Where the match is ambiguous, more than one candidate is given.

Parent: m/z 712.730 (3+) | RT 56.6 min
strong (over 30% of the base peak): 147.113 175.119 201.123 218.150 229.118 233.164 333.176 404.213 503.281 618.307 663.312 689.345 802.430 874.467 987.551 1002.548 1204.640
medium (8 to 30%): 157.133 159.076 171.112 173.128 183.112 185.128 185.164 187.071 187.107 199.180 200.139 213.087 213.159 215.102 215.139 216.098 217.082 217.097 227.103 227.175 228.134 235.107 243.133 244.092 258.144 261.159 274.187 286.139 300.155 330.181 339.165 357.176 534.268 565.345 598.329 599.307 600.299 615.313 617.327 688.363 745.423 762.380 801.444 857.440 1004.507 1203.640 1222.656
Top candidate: KFIENLEIFSLLAN[Deamidated]VADAK [good, 85%]
Formula: C99H158N22O30 | Monoisotopic mass: 2135.1514 Da | Share of listed intensity explained: 72% | Bonds covered: 12 of 18 | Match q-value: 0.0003 | Stretches of unproven order: K1-L6, S10-L11
Explained peaks: 147.11 -> y1 +K; 218.15 -> y2 +A; 333.18 -> y3 +D; 404.21 -> y4 +A; 503.28 -> y5 +V; 618.31 -> y6 +N[Deamidated]; 689.35 -> y7 +A; 802.43 -> y8 +L; 1002.55 -> y10 +SL; 745.42 -> b6; 874.47 -> b7 +E; 987.55 -> b8 +I; 200.14 -> y2-H2O; 201.12 -> y2-NH3; 600.30 -> y6-H2O; 615.31 -> b5-NH3; 857.44 -> b7-NH3; 1203.64 -> b10-H2O; 157.13 -> int(LA-CO); 159.08 -> int(AN[Deamidated]-CO); 171.11 -> int(VA); 185.13 -> int(LA); 187.07 -> int(AN[Deamidated]); 187.11 -> int(N[Deamidated]V-CO); 199.18 -> int(LL-CO); 215.10 -> int(N[Deamidated]V); 215.14 -> int(IE-CO); 216.10 -> int(EN-CO); 217.10 -> int(FS-H2O); 227.18 -> int(LL); 228.13 -> int(NL); 233.16 -> int(FI-CO); 235.11 -> int(FS); 243.13 -> int(IE); 244.09 -> int(EN); 261.16 -> int(FI); 286.14 -> int(AN[Deamidated]V); 300.16 -> int(LAN[Deamidated]); 339.17 -> int(IEN-H2O); 357.18 -> int(IEN); 1204.64 -> b10-H2O iso1

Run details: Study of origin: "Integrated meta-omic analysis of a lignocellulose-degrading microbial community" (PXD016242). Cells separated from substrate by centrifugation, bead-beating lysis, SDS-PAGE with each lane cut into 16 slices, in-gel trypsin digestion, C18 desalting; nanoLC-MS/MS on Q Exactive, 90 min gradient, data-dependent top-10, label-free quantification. Sample details: organism: SEM1b microbial consortium (Ruminiclostridium thermocellum, Coprothermobacter proteolyticus, Methanothermobacter thermautotrophicus and others); material: cells from culture; medium: spruce cellulose medium; time: 18 h. Digested with trypsin. Peptides were fragmented with HCD and the spectra were recorded on Q Exactive.